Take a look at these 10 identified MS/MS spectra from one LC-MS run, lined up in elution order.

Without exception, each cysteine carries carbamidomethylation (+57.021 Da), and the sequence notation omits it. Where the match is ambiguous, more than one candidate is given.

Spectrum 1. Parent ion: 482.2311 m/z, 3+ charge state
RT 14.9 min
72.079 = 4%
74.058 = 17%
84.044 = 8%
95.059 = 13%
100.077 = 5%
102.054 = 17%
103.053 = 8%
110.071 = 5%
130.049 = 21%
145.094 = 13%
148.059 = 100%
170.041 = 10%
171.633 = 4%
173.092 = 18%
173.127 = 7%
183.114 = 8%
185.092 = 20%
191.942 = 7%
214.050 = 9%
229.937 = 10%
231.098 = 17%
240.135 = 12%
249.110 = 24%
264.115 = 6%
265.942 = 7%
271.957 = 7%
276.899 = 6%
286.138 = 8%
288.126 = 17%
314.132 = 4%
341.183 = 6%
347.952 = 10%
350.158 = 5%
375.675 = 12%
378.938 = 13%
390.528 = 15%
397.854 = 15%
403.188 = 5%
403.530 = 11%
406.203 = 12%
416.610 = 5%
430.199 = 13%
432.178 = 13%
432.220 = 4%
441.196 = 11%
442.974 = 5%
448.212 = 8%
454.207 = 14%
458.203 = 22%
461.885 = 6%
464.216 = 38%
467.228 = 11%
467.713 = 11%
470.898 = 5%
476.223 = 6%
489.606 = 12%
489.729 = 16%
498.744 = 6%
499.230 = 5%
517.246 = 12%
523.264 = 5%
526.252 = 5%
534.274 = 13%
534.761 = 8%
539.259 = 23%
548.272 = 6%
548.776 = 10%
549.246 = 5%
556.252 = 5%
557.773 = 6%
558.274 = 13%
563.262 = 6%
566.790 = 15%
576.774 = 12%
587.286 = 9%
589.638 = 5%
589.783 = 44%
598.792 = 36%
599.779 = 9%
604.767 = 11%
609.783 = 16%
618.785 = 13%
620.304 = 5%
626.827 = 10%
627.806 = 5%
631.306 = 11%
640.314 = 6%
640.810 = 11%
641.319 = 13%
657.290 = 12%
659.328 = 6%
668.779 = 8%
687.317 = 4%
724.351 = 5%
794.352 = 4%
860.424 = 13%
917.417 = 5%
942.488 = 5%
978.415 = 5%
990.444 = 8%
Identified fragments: immonium V (72.08), immonium E-H2O (84.04), immonium E (102.05), immonium H (110.07), y1-H2O (130.05), y1 (148.06), b2 (173.09), y2-H2O (231.10), y2 (249.11), y3 (350.16), b8 2+ (448.21), precursor-H2O 3+ (476.22), b9-H2O 2+ (489.73), b10-H2O 2+ (539.26), b10 2+ (548.27), b5 (556.25), b11-H2O 2+ (589.78), b11 2+ (598.79), b12-H2O 2+ (640.31), b6 (657.29), y12 2+ (687.32), b7 (794.35)
Best candidate: ATM(+15.99)VHTHTTVTTE
Confidence: very strong, 99%
Precursor mass error: +3.5 ppm
Bond coverage: 9 of 12
Protein: DUF4399 domain-containing protein (HFX_1494, I3R4P2)
Residues: 279-291
Residues the ladder does not order: M3-H5, T9-V10

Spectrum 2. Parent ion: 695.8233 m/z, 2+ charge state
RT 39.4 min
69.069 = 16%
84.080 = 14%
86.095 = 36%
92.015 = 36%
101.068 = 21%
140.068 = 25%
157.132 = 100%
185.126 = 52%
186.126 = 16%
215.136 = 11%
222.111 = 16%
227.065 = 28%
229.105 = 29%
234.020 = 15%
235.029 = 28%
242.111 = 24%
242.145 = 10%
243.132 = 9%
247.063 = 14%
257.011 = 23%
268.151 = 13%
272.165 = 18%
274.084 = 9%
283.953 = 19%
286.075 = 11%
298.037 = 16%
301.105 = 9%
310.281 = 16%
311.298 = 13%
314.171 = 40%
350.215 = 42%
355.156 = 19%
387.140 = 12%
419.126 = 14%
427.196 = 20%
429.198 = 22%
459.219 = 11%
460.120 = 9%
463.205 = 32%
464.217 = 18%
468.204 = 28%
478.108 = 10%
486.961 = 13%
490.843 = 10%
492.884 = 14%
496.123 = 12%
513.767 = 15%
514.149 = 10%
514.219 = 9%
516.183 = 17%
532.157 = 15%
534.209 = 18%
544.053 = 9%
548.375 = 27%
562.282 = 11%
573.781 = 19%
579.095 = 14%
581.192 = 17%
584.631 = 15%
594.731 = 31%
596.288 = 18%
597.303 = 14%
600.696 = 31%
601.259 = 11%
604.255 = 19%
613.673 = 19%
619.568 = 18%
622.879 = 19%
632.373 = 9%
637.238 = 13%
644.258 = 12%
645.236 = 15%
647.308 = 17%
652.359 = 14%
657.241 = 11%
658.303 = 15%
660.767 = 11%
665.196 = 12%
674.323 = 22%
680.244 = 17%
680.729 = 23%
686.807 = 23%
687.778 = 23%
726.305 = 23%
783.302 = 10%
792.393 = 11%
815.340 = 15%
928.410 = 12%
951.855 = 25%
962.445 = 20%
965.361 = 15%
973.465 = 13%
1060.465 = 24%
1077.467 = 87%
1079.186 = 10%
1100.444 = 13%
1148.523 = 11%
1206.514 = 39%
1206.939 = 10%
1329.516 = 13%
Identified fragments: immonium K-NH3 (84.08), immonium L/I (86.10), a2 (157.13), b2 (185.13), b3 (314.17), b4 (429.20), b5-H2O (468.20), y6 (562.28), precursor-H2O 2+ (686.81), y10 (962.45), y11 (1077.47), y12 (1206.51)
Best candidate: ALEDGDDLVGDSGK
Confidence: strong, 90%
Precursor mass error: +4.4 ppm
Bond coverage: 4 of 13
Protein: PUA domain-containing protein (HFX_0356, I3R1I2)
Residues: 129-142
Residues the ladder does not order: A1-L2, G5-L8, V9-K14

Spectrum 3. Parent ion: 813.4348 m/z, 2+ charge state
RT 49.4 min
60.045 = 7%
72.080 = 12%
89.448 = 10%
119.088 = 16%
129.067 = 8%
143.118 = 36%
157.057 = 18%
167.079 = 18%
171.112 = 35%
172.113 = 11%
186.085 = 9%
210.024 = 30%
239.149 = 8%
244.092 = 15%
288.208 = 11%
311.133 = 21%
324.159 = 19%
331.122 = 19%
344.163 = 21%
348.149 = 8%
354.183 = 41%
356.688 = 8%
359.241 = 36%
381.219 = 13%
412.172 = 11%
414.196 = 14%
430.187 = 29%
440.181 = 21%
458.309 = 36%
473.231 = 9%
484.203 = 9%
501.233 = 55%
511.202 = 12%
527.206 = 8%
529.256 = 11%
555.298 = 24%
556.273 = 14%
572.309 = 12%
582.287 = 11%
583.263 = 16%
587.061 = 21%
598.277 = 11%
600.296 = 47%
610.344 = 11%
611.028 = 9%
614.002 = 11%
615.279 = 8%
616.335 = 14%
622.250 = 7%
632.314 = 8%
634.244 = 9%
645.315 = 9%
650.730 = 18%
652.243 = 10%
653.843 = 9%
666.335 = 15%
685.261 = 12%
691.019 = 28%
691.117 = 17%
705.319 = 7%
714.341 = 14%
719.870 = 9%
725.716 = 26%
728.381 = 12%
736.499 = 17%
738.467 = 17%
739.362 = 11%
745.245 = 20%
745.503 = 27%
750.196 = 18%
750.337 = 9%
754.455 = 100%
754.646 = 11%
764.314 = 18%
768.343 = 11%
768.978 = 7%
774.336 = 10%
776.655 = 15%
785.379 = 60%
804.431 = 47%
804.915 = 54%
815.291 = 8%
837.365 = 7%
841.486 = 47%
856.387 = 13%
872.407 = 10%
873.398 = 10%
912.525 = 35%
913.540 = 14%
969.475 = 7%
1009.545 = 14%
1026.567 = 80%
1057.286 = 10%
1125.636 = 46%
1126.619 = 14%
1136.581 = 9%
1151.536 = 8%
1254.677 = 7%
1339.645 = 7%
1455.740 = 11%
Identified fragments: immonium S (60.05), immonium V (72.08), a2 (143.12), b2 (171.11), b2 isotope (172.11), int. NA (186.09), int. NE (244.09), int. SNE (331.12), y3 (359.24), int. EVNA (414.20), y4 (458.31), a5 (473.23), b5-NH3 (484.20), b5 (501.23), b6-H2O (582.29), b6 (600.30), b7 (714.34), y14-NH3 2+ (719.87), y14 2+ (728.38), y7 (754.46), b8-NH3 (768.34), b8 (785.38), precursor-H2O 2+ (804.43), precursor-NH3 2+ (804.92), y8 (841.49), b9 (872.41), y9 (912.53), b10 (969.48), y10-NH3 (1009.55), y10 (1026.57), y11 (1125.64), b12-NH3 (1151.54), y12 (1254.68), y14 (1455.74)
Best candidate: AVSNEVNASPAQVALR
Confidence: very strong, 99%
Precursor mass error: +1.1 ppm
Bond coverage: 10 of 15
Protein: Aldo/keto reductase (HFX_1006, I3R3B4)
Residues: 270-285
Residues the ladder does not order: A1-V2, S3-N4, A11-Q12, A14-R16

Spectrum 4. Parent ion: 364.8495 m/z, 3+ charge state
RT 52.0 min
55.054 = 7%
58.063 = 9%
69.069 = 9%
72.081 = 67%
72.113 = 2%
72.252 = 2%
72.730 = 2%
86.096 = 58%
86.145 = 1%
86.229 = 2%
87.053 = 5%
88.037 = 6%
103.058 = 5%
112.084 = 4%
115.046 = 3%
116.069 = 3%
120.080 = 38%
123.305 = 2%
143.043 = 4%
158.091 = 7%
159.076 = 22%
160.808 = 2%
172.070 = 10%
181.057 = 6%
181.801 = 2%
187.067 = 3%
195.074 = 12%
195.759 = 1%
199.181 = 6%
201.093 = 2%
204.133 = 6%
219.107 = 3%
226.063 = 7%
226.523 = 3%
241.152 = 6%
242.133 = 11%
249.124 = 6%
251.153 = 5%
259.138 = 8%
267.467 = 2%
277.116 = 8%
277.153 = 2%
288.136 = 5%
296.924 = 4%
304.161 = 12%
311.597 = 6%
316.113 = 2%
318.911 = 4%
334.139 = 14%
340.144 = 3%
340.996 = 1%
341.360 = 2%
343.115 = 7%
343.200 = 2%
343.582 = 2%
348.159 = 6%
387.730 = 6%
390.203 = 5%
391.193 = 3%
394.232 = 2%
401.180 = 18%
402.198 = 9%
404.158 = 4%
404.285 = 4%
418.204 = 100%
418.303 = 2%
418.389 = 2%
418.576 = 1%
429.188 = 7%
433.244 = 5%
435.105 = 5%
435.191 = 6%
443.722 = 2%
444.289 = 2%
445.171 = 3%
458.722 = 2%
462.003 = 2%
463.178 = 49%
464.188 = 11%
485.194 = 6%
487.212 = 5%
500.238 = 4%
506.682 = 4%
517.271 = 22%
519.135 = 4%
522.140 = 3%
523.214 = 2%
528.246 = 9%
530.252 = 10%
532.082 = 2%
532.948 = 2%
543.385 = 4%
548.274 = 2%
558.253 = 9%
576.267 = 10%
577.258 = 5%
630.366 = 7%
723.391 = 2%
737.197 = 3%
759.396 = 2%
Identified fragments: immonium V (72.08), immonium L/I (86.10), immonium F (120.08), y1-NH3 (158.09), a2 (159.08), y3-NH3 2+ (201.09), int. FE-CO (249.12), y4 2+ (259.14), int. FE (277.12), y2 (304.16), b3 (334.14), int. FEI (390.20), y3-NH3 (401.18), y3 (418.20), b4-H2O (445.17), b4 (463.18), y4-NH3 (500.24), y4 (517.27), b5-H2O (558.25), b5 (576.27), y6 (759.40)
Best candidate: DAFEIVNER
Confidence: very strong, 99%
Precursor mass error: +1.8 ppm
Bond coverage: 5 of 8
Protein: Small ribosomal subunit protein uS7 (rps7, I3R1G8)
Residues: 95-103
Residues the ladder does not order: D1-F3, E8-R9

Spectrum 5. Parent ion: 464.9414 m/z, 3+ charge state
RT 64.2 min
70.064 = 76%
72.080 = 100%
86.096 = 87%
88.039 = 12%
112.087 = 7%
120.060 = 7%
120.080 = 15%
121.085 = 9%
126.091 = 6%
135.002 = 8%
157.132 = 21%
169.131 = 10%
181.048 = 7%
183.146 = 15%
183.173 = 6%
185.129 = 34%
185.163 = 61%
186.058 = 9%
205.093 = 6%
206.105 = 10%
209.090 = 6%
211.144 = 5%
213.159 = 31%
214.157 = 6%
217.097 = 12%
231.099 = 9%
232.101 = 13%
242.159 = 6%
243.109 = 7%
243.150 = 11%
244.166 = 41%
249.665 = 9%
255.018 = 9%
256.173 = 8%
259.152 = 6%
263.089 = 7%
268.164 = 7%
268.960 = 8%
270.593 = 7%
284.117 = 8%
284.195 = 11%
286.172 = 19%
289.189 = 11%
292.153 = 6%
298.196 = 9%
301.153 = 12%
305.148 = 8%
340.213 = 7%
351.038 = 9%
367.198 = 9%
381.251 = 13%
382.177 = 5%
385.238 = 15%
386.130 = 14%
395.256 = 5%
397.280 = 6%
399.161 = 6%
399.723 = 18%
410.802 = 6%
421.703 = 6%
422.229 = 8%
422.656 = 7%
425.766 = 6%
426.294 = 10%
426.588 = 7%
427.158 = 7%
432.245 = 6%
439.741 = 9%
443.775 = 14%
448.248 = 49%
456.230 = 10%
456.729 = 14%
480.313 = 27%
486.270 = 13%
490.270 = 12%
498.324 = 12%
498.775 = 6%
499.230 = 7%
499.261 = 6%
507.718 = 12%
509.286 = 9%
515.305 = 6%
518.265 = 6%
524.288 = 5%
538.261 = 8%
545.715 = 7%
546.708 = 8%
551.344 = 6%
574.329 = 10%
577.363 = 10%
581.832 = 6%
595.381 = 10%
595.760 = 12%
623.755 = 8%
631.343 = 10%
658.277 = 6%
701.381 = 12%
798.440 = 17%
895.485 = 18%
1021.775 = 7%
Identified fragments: immonium P (70.06), immonium V (72.08), immonium L/I (86.10), immonium D (88.04), int. IA-CO (157.13), int. IA (185.13), a2 (185.16), int. LP (211.14), b2 (213.16), y2 (244.17), b3 (284.20), int. TPPA (367.20), b4 (397.28), y8 2+ (399.72), y9-NH3 2+ (439.74), y9 2+ (448.25), b5-H2O (480.31), b5 (498.32), y10 2+ (498.78), b6-H2O (577.36), y12-H2O 2+ (581.83), b6 (595.38), y7 (701.38), y8 (798.44), y9 (895.49)
Best candidate: VIAITPPADGTLPK
Confidence: very strong, 99%
Precursor mass error: -0.0 ppm
Bond coverage: 7 of 13
Protein: Lipoprotein (HFX_5049, I3R9H6)
Residues: 46-59
Residues the ladder does not order: V1-I2, A8-L12, P13-K14

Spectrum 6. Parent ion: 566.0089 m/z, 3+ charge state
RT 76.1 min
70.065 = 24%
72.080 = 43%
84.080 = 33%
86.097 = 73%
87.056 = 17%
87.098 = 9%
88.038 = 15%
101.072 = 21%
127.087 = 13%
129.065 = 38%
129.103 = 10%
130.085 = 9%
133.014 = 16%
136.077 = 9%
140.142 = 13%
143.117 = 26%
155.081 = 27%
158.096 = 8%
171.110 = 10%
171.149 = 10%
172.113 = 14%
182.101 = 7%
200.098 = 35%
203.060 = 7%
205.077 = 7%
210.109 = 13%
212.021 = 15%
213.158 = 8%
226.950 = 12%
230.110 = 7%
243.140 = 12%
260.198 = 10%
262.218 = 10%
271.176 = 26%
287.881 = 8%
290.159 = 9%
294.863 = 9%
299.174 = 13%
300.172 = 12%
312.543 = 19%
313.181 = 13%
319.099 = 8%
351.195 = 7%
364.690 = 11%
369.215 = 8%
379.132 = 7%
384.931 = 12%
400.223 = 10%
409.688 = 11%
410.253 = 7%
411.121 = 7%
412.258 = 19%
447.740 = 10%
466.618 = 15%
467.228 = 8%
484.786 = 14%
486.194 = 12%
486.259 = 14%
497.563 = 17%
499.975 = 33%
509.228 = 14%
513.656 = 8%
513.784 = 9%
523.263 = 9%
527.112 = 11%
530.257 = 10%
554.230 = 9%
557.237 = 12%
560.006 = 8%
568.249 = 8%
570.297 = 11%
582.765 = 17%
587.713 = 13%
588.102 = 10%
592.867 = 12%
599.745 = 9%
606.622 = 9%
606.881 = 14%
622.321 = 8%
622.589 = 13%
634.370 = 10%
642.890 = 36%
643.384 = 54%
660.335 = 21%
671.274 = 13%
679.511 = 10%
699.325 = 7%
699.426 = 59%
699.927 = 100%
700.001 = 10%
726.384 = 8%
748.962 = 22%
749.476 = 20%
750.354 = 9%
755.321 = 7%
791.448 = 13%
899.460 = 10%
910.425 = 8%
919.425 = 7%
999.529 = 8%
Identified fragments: immonium P (70.07), immonium V (72.08), immonium K-NH3 (84.08), immonium L/I (86.10), immonium L/I isotope (87.10), a2 (101.07), b2 (129.07), y1-H2O (129.10), y1-NH3 (130.09), y2 (260.20), a4 (271.18), b4 (299.17), int. PSAL (369.22), b5 (412.26), precursor-H2O 3+ (560.01), y13-NH3 2+ (634.37), y13 2+ (642.89), y14 2+ (699.43), y14 2+ isotope (699.93), y15 2+ (748.96)
Best candidate: GAAVITGRPSALASALLK
Confidence: strong, 90%
Precursor mass error: +0.3 ppm
Bond coverage: 5 of 17
Protein: Protease HtpX homolog (htpX1, I3R0U4)
Residues: 217-234
Residues the ladder does not order: G1-A2, T6-L16, L17-K18

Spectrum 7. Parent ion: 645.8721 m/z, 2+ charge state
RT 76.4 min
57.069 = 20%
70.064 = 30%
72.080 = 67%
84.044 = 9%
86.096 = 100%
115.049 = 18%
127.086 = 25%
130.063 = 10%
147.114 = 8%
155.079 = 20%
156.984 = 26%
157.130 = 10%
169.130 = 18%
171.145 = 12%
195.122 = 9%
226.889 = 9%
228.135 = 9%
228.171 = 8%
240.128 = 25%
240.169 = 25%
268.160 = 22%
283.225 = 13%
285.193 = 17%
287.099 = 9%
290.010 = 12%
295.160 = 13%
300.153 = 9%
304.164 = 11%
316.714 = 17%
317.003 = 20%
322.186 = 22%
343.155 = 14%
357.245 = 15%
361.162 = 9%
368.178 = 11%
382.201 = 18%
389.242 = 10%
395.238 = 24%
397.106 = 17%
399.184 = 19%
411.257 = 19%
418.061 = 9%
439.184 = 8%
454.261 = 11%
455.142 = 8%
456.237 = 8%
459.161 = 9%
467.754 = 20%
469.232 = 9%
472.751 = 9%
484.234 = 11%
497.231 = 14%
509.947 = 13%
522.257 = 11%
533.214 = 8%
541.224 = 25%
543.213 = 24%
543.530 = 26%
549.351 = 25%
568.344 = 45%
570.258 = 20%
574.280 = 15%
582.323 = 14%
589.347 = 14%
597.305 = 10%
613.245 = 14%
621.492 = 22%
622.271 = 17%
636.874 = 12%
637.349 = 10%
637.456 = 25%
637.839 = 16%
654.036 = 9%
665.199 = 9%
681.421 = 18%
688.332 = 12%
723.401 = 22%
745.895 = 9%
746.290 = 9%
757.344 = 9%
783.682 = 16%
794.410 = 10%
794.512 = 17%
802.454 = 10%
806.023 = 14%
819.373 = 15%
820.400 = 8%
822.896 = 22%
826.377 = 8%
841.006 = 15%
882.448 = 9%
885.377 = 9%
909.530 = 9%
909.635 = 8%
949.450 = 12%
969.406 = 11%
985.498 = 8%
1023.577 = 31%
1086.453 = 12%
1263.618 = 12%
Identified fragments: immonium P (70.06), immonium L/I (86.10), a2 (127.09), y1 (147.11), b2 (155.08), a3 (240.17), b3 (268.16), y3 (357.25), b4 (382.20), y7-NH3 2+ (389.24), y4-NH3 (454.26), b5 (497.23), y5 (568.34), precursor-H2O 2+ (636.87), precursor-NH3 2+ (637.35), y6 (681.42), b7 (723.40), y7 (794.51), b8-H2O (802.45), y8 (909.53), y9 (1023.58)
Best candidate: GPINDILPNPIK
Confidence: very strong, 99%
Precursor mass error: -3.6 ppm
Bond coverage: 8 of 11
Residues the ladder does not order: G1-P2, P8-N9, P10-I11

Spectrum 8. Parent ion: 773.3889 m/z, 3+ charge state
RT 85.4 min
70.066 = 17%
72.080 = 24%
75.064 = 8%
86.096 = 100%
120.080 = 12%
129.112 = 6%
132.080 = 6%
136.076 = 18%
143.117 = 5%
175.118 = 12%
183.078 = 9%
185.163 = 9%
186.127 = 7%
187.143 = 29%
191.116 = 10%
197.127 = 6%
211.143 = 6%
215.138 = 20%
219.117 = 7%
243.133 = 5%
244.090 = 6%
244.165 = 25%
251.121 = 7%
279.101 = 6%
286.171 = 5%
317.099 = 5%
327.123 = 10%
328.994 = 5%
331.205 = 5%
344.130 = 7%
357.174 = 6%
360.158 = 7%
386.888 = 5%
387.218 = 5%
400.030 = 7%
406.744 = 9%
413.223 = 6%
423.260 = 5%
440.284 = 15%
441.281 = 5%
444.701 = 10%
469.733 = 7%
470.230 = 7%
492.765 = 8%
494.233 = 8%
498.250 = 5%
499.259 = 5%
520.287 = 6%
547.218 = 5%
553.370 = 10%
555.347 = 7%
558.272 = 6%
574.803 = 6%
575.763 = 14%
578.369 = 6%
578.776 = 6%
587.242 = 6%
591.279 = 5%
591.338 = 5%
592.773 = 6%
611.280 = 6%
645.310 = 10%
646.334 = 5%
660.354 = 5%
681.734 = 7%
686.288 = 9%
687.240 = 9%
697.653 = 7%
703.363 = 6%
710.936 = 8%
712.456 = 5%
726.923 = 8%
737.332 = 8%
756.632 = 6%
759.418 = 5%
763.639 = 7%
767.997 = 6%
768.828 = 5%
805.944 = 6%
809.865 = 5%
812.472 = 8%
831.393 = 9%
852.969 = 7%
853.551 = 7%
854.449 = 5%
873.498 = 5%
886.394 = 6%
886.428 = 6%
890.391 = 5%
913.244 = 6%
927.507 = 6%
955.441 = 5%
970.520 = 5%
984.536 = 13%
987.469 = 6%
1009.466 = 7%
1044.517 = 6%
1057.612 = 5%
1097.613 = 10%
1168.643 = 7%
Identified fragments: immonium P (70.07), immonium V (72.08), immonium L/I (86.10), immonium Y (136.08), a2 (187.14), b2-H2O (197.13), b2 (215.14), y2 (244.17), int. AADV (357.17), y8 2+ (406.74), y4-NH3 (423.26), y4 (440.28), y10 2+ (492.77), b5-H2O (498.25), y5 (553.37), y8 (812.47), y9 (927.51), y10 (984.54), b10 (987.47), y11 (1097.61), y12 (1168.64)
Best candidate: TLEATDAADVYAIGDTASLPVPK
Confidence: strong, 90%
Precursor mass error: -10.4 ppm
Bond coverage: 10 of 22
Protein: Pyridine nucleotide-disulfide oxidoreductase (hcaD, I3R0U9)
Residues: 276-298
Residues the ladder does not order: T1-L2, E3-V10, T16-S18, P20-V21, P22-K23

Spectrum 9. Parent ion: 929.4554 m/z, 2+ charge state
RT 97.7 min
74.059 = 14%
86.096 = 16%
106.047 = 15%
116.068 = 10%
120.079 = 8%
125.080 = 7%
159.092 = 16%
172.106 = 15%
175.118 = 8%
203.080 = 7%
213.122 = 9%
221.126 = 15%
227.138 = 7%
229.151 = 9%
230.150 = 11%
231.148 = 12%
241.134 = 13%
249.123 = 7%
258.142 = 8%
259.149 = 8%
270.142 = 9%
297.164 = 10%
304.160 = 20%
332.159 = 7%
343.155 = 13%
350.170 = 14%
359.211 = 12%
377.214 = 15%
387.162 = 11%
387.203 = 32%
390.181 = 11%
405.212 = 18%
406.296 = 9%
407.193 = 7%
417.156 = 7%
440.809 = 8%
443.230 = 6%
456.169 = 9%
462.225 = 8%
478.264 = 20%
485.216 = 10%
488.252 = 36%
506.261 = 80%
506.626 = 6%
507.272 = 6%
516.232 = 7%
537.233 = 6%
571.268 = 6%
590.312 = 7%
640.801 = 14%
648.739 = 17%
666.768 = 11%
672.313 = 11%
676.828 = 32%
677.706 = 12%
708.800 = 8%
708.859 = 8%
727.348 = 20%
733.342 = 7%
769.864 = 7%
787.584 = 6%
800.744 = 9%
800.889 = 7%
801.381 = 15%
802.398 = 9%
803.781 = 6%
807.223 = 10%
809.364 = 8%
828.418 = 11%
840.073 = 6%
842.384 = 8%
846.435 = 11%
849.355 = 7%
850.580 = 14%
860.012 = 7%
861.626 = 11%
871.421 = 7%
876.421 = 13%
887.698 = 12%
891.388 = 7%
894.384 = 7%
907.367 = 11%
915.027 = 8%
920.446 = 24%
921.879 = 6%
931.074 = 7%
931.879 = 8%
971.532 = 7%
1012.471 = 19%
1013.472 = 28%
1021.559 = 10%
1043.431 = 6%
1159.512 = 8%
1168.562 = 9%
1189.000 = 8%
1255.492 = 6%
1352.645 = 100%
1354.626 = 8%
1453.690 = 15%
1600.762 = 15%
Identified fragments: immonium T (74.06), immonium L/I (86.10), immonium F (120.08), y1 (175.12), int. TF-CO (221.13), a3 (230.15), int. TF (249.12), b3 (258.14), y2 (304.16), int. TFT-H2O (332.16), int. TFT (350.17), b4-H2O (387.20), b4 (405.21), a5 (478.26), b5-H2O (488.25), b5 (506.26), y12 2+ (676.83), y13 2+ (727.35), y14 2+ (800.89), b9-H2O (828.42), b9 (846.44), precursor-H2O 2+ (920.45), y8 (1012.47), y10 (1168.56), y12 (1352.65), y13 (1453.69), y14 (1600.76)
Best candidate: GVTFTPSGVGLFDEFER
Confidence: very strong, 99%
Precursor mass error: +1.0 ppm
Bond coverage: 7 of 16
Protein: DUF7982 domain-containing protein (HFX_2228, I3R6Q7)
Residues: 181-197
Residues the ladder does not order: G1-T3, P6-S7, G8-V9, G10-F15

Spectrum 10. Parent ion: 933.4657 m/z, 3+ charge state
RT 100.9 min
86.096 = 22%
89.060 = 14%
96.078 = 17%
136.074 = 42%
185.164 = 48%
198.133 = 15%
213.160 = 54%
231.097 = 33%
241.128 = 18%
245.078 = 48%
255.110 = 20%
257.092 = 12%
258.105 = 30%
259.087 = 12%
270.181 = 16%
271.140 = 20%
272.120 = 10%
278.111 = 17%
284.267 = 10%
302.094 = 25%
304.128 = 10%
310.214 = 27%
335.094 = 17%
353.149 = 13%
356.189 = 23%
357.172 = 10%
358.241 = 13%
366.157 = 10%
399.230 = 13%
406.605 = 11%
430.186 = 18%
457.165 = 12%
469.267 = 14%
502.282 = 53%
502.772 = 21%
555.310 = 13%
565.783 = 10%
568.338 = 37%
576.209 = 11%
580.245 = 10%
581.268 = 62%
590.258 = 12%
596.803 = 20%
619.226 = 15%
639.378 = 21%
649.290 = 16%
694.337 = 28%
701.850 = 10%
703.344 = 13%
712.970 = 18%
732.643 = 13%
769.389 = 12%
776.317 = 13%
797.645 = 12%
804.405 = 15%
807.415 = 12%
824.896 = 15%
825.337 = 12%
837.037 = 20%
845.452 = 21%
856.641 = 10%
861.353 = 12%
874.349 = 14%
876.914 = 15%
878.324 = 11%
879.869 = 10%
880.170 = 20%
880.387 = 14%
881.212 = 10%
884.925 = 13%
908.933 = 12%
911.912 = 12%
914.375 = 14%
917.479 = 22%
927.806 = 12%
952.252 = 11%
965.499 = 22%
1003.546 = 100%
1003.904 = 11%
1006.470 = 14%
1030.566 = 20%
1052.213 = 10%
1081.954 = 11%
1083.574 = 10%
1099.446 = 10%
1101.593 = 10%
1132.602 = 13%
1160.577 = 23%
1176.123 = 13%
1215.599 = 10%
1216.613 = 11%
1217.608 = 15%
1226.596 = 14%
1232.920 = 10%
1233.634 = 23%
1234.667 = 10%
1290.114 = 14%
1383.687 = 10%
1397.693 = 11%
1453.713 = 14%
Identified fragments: immonium L/I (86.10), immonium Y (136.07), a2 (185.16), b2 (213.16), b3 (270.18), int. PVL (310.21), y9 2+ (502.28), b6 (568.34), y5 (581.27), b7 (639.38), y16 2+ (884.93), b9 (917.48), precursor-NH3 3+ (927.81), y9 (1003.55), b10 (1030.57), b11-H2O (1083.57), b11 (1101.59), y10 (1132.60), b12 (1216.61), b12 isotope (1217.61), y11 (1233.63), y13 (1453.71)
Best candidate: IVGQAVADYLADEGYTEPVLIGYDAR
Confidence: very strong, 99%
Precursor mass error: -2.1 ppm
Bond coverage: 13 of 25
Protein: Phosphoglucomutase (pmm, I3R131)
Residues: 25-50
Residues the ladder does not order: I1-V2, Q4-V6, D8-Y9, G14-Y15, P18-I21, G22-R26

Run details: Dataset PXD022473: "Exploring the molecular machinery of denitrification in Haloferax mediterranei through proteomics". Species: Haloferax mediterranei ATCC 33500. The proteins were cleaved with trypsin. Fragmentation was done with CID.